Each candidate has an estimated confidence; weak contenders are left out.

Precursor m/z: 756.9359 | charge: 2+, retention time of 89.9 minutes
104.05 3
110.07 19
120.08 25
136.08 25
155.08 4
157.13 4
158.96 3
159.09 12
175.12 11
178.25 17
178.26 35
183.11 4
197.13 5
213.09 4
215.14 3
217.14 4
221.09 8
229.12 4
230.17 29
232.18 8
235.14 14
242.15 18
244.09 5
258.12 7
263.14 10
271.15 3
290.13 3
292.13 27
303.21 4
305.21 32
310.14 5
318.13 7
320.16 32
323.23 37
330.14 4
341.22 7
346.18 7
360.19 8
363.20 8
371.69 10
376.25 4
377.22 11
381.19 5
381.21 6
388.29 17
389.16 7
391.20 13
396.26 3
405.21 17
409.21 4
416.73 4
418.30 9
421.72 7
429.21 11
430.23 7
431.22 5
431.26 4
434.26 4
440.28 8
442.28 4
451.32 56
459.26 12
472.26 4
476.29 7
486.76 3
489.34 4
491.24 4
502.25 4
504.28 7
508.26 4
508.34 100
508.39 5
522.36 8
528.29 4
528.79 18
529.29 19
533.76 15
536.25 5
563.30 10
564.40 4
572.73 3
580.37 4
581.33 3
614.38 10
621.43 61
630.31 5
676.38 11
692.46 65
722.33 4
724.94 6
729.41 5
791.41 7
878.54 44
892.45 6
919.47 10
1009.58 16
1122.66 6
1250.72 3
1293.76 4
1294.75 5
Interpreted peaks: 451.32 y1; 508.34 y2; 621.43 y3; 692.46 y4; 878.54 y5; 1009.58 y6; 1122.66 y7; 1250.72 y9; 263.14 b2; 320.16 b3; 391.20 b4; 504.28 b5; 892.45 b8; 431.26 y5-17^2; 235.14 a2; 363.20 a4; 476.29 a5; 242.15 GAL internal; 292.13 YGA internal; 389.16 MWA internal; 405.21 YGAL internal; 502.25 ALMW internal; 104.05 M immonium; 136.08 Y immonium; 159.09 W immonium; 305.21 tag ion
Peptide candidates:
1. VYGALMWALGK[TMTpro]	99%
Monoisotopic mass: 1511.8495 Da; Precursor error: +5.1 ppm; Share of listed intensity explained: 50%; Backbone bonds with an ion: 9 of 10; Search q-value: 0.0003; Source protein: EH domain-containing protein 2 (Ehd2, Q8BH64); Location: 232-242; Protein's organism: Mus musculus

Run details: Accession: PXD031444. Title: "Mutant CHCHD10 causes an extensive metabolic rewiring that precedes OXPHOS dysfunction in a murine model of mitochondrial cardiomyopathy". Derived from Mus musculus. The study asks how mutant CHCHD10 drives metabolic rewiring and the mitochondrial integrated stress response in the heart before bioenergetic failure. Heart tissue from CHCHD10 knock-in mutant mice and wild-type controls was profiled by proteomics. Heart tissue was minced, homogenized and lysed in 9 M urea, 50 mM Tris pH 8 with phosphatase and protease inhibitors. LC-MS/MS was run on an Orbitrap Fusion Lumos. Experimental condition: material: heart. Digestion protease: trypsin. Setup: Orbitrap Fusion Lumos, HCD.